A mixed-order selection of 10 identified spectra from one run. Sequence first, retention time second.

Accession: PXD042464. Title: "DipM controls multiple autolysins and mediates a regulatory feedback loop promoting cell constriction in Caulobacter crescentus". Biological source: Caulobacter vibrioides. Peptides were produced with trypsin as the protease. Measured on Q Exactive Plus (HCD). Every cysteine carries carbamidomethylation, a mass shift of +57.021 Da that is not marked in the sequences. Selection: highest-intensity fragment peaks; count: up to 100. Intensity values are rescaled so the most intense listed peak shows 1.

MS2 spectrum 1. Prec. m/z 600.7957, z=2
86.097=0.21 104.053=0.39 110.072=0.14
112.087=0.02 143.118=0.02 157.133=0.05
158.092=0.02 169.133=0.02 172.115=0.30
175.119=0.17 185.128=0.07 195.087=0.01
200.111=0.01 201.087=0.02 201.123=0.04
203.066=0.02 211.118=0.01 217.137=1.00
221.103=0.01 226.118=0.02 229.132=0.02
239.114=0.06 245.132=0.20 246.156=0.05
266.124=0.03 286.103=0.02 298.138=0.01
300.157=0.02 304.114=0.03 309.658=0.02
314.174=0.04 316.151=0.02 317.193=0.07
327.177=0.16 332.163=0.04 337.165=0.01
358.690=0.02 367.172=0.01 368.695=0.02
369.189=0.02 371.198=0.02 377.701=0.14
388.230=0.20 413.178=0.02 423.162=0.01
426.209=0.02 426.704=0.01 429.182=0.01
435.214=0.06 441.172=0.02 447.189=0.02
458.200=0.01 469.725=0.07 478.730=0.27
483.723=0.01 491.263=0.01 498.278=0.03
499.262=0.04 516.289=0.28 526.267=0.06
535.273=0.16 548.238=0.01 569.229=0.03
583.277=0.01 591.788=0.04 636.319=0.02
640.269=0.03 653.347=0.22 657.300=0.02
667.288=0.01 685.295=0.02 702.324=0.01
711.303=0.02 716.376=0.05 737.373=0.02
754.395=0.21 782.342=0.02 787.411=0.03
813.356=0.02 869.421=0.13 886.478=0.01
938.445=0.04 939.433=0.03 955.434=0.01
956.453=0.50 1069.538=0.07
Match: MLSDTHQAAAR
Confidence: 0.99
What each peak is: {"imm L/I": 86.10, "imm M": 104.05, "imm H": 110.07, "imm R-NH3": 112.09, "y1-NH3": 158.09, "y1": 175.12, "int. LS": 201.12, "int. SD": 203.07, "int. TH-CO": 211.12, "a2": 217.14, "int. TH-H2O": 221.10, "y2-NH3": 229.13, "int. TH": 239.11, "b2": 245.13, "y2": 246.16, "int. HQ": 266.12, "int. SDT-H2O": 286.10, "int. LSD-H2O": 298.14, "int. SDT": 304.11, "int. LSD": 316.15, "y3": 317.19, "y6(2+)": 327.18, "b3": 332.16, "int. THQ": 367.17, "y7-H2O(2+)": 368.70, "y7-NH3(2+)": 369.19, "y7(2+)": 377.70, "y4": 388.23, "y8-H2O(2+)": 426.21, "y8-NH3(2+)": 426.70, "b4-H2O": 429.18, "y8(2+)": 435.21, "int. SDTH": 441.17, "b4": 447.19, "y9-H2O(2+)": 469.73, "y9(2+)": 478.73, "y5-NH3": 499.26, "y5": 516.29, "y10-H2O(2+)": 526.27, "y10(2+)": 535.27, "b5": 548.24, "precursor-H2O(2+)": 591.79, "y6-NH3": 636.32, "y6": 653.35, "a6": 657.30, "b6-H2O": 667.29, "b6": 685.30, "y7-NH3": 737.37, "y7": 754.40, "b7": 813.36, "y8": 869.42, "y9-H2O": 938.45, "y9-NH3": 939.43, "b9": 955.43, "y9": 956.45, "y10": 1069.54}
tR = 26.3 min

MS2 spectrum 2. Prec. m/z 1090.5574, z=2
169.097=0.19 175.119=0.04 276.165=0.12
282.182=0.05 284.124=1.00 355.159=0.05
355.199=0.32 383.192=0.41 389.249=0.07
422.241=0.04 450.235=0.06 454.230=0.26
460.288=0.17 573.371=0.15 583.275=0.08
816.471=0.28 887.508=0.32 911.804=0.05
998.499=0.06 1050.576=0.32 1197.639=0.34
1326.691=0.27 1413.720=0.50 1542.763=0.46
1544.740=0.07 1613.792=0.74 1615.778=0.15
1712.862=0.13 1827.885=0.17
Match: LAPADVAESEFYAGWIALTR
Confidence: 0.99
What each peak is: {"int. AP": 169.10, "y1": 175.12, "y2": 276.17, "b3": 282.18, "int. PAD": 284.12, "int. APAD": 355.16, "int. PADV": 383.19, "y3": 389.25, "b5-H2O": 450.24, "int. PADVA": 454.23, "y4": 460.29, "y5": 573.37, "int. PADVAE": 583.28, "y7": 816.47, "y8": 887.51, "y18(2+)": 998.50, "y9": 1050.58, "y10": 1197.64, "y11": 1326.69, "y12": 1413.72, "y13": 1542.76, "y14": 1613.79, "y15": 1712.86, "y16": 1827.89}
tR = 83.3 min

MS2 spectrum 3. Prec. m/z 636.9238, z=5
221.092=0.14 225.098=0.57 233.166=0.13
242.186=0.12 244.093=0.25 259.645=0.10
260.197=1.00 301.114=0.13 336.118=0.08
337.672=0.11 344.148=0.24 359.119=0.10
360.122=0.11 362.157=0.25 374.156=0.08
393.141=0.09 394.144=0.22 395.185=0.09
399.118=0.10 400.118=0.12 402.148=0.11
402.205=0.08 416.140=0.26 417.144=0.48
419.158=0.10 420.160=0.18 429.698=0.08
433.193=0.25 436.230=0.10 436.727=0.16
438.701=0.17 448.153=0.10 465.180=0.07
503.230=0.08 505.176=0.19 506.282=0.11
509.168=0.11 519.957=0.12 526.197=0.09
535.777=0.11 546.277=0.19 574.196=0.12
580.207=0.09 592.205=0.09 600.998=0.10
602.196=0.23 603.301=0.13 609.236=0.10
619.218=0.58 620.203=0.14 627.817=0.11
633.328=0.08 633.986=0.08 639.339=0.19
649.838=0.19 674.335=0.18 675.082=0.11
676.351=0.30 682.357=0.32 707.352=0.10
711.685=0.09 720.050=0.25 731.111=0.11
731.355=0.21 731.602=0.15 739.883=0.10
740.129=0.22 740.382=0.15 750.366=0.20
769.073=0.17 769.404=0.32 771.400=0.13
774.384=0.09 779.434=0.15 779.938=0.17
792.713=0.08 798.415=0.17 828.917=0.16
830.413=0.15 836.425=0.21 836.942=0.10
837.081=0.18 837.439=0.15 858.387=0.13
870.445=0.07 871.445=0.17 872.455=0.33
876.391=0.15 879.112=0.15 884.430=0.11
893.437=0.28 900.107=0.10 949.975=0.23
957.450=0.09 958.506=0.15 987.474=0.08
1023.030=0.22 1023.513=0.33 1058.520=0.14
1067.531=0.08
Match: SHHALGAN(+0.98)SFIEDKDTGELRRPHHVDLK
Confidence: 0.95
What each peak is: {"b2": 225.10, "y2-H2O": 242.19, "int. GAN(+0.98)": 244.09, "y2": 260.20, "b7(2+)": 337.67, "b3-H2O": 344.15, "b3": 362.16, "b8(2+)": 395.19, "b9-H2O(2+)": 429.70, "b4": 433.19, "b9(2+)": 438.70, "b10-H2O(2+)": 503.23, "y13(3+)": 519.96, "b5": 546.28, "y15(3+)": 601.00, "b6": 603.30, "y16(3+)": 639.34, "b7": 674.34, "y17(3+)": 682.36, "y18(3+)": 720.05, "y19(3+)": 769.07, "y19(3+) isotope": 769.40, "y13(2+)": 779.43, "y13(2+) isotope": 779.94, "y21(3+)": 836.43, "y14(2+)": 836.94, "y14(2+) isotope": 837.44, "b9-H2O": 858.39, "b9": 876.39, "y23(3+)": 879.11, "y16(2+)": 958.51, "y17(2+)": 1023.03}
tR = 21.8 min

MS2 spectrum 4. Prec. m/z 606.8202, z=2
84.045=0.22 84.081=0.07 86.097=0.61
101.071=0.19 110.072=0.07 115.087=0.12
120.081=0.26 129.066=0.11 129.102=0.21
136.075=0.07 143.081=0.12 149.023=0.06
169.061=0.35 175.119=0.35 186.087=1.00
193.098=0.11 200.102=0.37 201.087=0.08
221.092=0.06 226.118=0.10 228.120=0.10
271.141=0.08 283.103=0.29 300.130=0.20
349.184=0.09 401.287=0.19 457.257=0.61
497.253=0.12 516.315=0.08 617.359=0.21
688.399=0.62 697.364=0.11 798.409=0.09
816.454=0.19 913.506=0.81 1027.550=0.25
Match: GQNPQATDLIR
Confidence: 0.99
What each peak is: {"imm Q-NH3": 84.05, "imm L/I": 86.10, "imm Q": 101.07, "b2-NH3": 169.06, "y1": 175.12, "b2": 186.09, "int. QA": 200.10, "int. PQ": 226.12, "b3-NH3": 283.10, "b3": 300.13, "y3": 401.29, "y8(2+)": 457.26, "y4": 516.32, "y5": 617.36, "y6": 688.40, "y7": 816.45, "y8": 913.51, "y9": 1027.55}
tR = 23.8 min

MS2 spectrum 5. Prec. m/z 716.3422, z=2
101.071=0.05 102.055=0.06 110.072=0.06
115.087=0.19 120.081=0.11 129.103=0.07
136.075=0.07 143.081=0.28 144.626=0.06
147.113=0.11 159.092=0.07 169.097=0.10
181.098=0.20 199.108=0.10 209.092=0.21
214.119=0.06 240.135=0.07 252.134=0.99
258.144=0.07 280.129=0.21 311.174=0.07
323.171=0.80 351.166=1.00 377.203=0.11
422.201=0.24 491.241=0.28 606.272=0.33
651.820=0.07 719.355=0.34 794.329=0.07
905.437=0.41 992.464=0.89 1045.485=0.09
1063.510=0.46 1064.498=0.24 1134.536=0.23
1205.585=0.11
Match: EPAAASWLDNTEK
Confidence: 0.99
What each peak is: {"a1": 102.06, "int. AA-CO": 115.09, "y1-H2O": 129.10, "int. AA": 143.08, "y1": 147.11, "imm W": 159.09, "int. PA": 169.10, "a2": 199.11, "b2-H2O": 209.09, "int. AAA": 214.12, "int. PAA": 240.14, "y2-H2O": 258.14, "b3-H2O": 280.13, "int. PAAA": 311.17, "b4-H2O": 351.17, "y3": 377.20, "b5-H2O": 422.20, "y4": 491.24, "y5": 606.27, "y12(2+)": 651.82, "y6": 719.36, "y7": 905.44, "y8": 992.46, "y9-H2O": 1045.49, "y9": 1063.51, "y10": 1134.54, "y11": 1205.59}
tR = 35.1 min

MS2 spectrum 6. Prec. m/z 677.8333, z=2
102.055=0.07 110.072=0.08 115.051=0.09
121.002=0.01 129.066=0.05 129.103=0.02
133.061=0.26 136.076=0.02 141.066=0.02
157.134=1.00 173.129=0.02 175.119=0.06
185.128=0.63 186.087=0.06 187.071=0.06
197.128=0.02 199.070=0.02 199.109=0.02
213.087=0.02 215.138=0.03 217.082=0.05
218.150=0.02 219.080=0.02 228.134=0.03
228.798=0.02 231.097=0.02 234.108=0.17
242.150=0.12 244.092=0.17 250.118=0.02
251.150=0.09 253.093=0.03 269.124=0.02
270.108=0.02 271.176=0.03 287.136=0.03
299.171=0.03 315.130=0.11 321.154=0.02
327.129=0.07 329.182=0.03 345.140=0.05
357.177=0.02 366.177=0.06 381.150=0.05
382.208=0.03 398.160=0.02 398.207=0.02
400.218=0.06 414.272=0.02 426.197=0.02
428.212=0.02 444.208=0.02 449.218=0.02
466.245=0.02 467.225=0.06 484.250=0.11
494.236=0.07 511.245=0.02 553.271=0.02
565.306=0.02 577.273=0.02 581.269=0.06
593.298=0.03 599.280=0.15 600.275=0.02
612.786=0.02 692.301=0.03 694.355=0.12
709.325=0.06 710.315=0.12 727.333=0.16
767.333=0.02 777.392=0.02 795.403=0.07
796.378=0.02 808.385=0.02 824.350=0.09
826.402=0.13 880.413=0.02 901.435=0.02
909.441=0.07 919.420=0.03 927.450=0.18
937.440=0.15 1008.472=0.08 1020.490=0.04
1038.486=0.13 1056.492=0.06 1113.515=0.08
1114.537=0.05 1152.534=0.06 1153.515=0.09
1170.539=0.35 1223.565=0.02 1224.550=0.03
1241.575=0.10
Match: LAGGETVQDHLTN
Confidence: 0.99
What each peak is: {"imm E": 102.06, "imm H": 110.07, "y1-H2O": 115.05, "int. AG": 129.07, "y1": 133.06, "a2": 157.13, "b2": 185.13, "int. AGG": 186.09, "int. GE": 187.07, "int. LT-H2O": 197.13, "int. ET-H2O": 213.09, "int. LT": 215.14, "y2-NH3": 217.08, "int. VQ": 228.13, "int. ET": 231.10, "y2": 234.11, "b3": 242.15, "int. QD": 244.09, "int. HL": 251.15, "int. DH": 253.09, "a4": 271.18, "b4": 299.17, "int. AGGE": 315.13, "y3-H2O": 329.18, "int. GGET": 345.14, "int. DHL": 366.18, "int. QDH": 381.15, "a5": 400.22, "b5": 428.21, "int. TVQD": 444.21, "y4-H2O": 466.25, "y4-NH3": 467.23, "y4": 484.25, "int. QDHL": 494.24, "b6-H2O": 511.25, "y5-H2O": 581.27, "y5": 599.28, "y6-H2O": 709.33, "y6-NH3": 710.32, "y6": 727.33, "y7-H2O": 808.39, "y7": 826.40, "y8-H2O": 909.44, "y8": 927.45, "b10": 1008.47, "y9-H2O": 1038.49, "y9": 1056.49, "y10": 1113.52, "y11-H2O": 1152.53, "y11-NH3": 1153.52, "y11": 1170.54, "y12-H2O": 1223.57, "y12-NH3": 1224.55, "y12": 1241.58}
tR = 20.7 min

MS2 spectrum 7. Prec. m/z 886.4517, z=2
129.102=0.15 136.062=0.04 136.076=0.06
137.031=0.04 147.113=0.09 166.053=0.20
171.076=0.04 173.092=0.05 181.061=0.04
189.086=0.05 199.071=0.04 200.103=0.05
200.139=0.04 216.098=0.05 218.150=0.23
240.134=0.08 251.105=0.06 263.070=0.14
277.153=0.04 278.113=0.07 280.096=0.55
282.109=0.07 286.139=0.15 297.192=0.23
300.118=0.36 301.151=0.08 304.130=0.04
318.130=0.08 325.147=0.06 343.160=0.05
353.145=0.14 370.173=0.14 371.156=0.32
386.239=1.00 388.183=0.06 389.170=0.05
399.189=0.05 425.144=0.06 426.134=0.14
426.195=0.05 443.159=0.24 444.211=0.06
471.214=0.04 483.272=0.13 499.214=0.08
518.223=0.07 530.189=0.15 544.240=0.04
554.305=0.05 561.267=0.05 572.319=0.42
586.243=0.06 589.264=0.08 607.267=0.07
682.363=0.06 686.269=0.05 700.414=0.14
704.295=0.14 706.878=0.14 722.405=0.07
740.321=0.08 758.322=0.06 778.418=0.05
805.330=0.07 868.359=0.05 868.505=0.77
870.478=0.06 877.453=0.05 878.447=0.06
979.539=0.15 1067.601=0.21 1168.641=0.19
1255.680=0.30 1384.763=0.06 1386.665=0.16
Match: ESTAQSTAQPAKWPAAK
Confidence: 0.99
What each peak is: {"y1-H2O": 129.10, "y1": 147.11, "int. TA": 173.09, "a2": 189.09, "b2-H2O": 199.07, "int. AQ": 200.10, "y2-H2O": 200.14, "int. QS": 216.10, "y2": 218.15, "int. PAA": 240.13, "int. PAK": 297.19, "b3-H2O": 300.12, "int. TAQ": 301.15, "b3": 318.13, "b4-H2O": 371.16, "y4": 386.24, "int. STAQ": 388.18, "b4": 389.17, "int. PAKW": 483.27, "b5-H2O": 499.21, "y5": 572.32, "b6-H2O": 586.24, "y6": 700.41, "y15(2+)": 778.42, "y8": 868.51, "precursor-H2O(2+)": 877.45, "y9-NH3": 979.54, "y10": 1067.60, "y11": 1168.64, "y12": 1255.68, "b13": 1386.67}
tR = 17.5 min

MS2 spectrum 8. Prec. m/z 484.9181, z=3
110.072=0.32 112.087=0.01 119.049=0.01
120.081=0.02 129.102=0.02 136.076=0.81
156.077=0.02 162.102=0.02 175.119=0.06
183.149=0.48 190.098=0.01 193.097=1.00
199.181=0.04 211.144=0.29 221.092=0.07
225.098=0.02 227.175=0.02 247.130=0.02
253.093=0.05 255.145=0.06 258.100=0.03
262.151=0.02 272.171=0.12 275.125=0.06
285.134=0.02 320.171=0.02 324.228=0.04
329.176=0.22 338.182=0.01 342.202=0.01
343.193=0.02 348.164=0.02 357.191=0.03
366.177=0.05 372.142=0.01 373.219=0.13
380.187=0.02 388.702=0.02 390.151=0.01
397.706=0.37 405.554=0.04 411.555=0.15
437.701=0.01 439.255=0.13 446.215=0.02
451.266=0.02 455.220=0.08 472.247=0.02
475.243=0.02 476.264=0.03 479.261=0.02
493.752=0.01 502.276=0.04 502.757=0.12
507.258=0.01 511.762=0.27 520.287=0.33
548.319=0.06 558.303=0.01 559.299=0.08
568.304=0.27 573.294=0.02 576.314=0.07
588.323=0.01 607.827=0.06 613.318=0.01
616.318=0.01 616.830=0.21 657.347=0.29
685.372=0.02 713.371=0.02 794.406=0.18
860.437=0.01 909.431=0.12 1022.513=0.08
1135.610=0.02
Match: GYPLLDHHFTPR
Confidence: 0.99
What each peak is: {"imm H": 110.07, "imm R-NH3": 112.09, "imm F": 120.08, "imm Y": 136.08, "y1": 175.12, "int. PL-CO": 183.15, "a2": 193.10, "int. LL-CO": 199.18, "int. PL": 211.14, "b2": 221.09, "int. DH-CO": 225.10, "int. LL": 227.18, "int. HH-CO": 247.13, "int. DH": 253.09, "y2-NH3": 255.15, "y2": 272.17, "int. HH": 275.13, "int. HF": 285.13, "y5-H2O(2+)": 320.17, "int. PLL": 324.23, "y5(2+)": 329.18, "int. LLD": 342.20, "int. LDH": 366.18, "y3": 373.22, "y6-H2O(2+)": 388.70, "int. DHH": 390.15, "y6(2+)": 397.71, "y10(3+)": 411.56, "int. PLLD": 439.26, "y7-H2O(2+)": 446.22, "y7(2+)": 455.22, "int. LLDH": 479.26, "y4-H2O": 502.28, "y8-H2O(2+)": 502.76, "y8(2+)": 511.76, "y4": 520.29, "y9-H2O(2+)": 559.30, "y9(2+)": 568.30, "int. PLLDH": 576.31, "y10-H2O(2+)": 607.83, "y10(2+)": 616.83, "y5": 657.35, "int. PLLDHH": 713.37, "y6": 794.41, "y7": 909.43, "y8": 1022.51, "y9": 1135.61}
tR = 31.1 min

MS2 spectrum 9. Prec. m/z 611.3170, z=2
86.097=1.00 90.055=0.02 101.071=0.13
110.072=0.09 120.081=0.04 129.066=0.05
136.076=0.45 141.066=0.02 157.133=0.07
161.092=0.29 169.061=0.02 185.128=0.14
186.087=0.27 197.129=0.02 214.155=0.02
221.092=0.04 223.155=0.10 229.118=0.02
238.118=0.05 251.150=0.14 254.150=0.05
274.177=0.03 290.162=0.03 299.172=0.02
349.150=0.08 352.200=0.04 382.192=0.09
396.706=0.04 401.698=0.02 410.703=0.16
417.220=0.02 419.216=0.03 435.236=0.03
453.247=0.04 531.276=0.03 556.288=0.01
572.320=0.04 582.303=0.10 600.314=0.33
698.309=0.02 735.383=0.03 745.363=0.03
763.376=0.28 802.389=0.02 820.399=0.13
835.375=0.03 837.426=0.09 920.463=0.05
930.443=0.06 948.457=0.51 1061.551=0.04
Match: HITTFYGQLAA
Confidence: 0.99
What each peak is: {"imm L/I": 86.10, "y1": 90.06, "imm Q": 101.07, "imm H": 110.07, "imm F": 120.08, "imm Y": 136.08, "int. LA-CO": 157.13, "y2": 161.09, "int. LA": 185.13, "int. GQ": 186.09, "int. YG": 221.09, "a2": 223.16, "b2": 251.15, "y3": 274.18, "int. GQL": 299.17, "int. YGQ": 349.15, "b3": 352.20, "b6(2+)": 382.19, "b7-H2O(2+)": 401.70, "b7(2+)": 410.70, "b4-H2O": 435.24, "b4": 453.25, "b9(2+)": 531.28, "a5": 572.32, "b5-H2O": 582.30, "b5": 600.31, "a6": 735.38, "b6-H2O": 745.36, "b6": 763.38, "b7-H2O": 802.39, "b7": 820.40, "a8": 920.46, "b8-H2O": 930.44, "b8": 948.46, "b9": 1061.55}
tR = 40.7 min

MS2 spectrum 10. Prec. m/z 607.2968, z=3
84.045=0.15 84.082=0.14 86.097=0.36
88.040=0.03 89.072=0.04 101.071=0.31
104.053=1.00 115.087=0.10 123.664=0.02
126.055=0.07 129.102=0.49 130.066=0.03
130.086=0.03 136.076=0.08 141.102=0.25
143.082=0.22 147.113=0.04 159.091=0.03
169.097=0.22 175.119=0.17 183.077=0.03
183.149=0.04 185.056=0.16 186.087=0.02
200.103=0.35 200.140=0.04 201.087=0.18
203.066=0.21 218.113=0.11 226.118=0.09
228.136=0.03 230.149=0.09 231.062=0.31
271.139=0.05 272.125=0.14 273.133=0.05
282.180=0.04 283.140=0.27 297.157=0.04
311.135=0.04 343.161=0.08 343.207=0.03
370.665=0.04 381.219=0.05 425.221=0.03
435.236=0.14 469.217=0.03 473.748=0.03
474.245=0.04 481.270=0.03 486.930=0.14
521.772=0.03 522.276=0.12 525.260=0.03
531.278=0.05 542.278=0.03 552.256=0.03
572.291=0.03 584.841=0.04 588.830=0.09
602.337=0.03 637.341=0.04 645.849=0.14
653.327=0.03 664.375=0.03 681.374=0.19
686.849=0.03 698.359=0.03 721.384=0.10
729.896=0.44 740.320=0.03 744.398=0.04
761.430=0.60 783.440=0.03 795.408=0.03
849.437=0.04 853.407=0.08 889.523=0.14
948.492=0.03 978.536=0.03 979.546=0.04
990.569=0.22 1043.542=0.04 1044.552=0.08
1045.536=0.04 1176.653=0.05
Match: DDMPANWTKPTKPYR
Confidence: 0.99
What each peak is: {"imm K-NH3": 84.08, "a1": 88.04, "imm M": 104.05, "imm Y": 136.08, "int. PA-CO": 141.10, "imm W": 159.09, "int. PA": 169.10, "y1": 175.12, "int. AN": 186.09, "a2": 203.07, "int. TK": 230.15, "b2": 231.06, "int. PAN": 283.14, "y6(2+)": 381.22, "y3": 435.24, "int. PANW": 469.22, "y12(3+)": 486.93, "y9(2+)": 588.83, "y10-NH3(2+)": 637.34, "y10(2+)": 645.85, "y5": 664.38, "y11(2+)": 681.37, "int. PANWTK": 698.36, "y12-NH3(2+)": 721.38, "y12(2+)": 729.90, "y6-NH3": 744.40, "y6": 761.43, "y13(2+)": 795.41, "y7": 889.52, "y8": 990.57, "y9": 1176.65}
tR = 22.9 min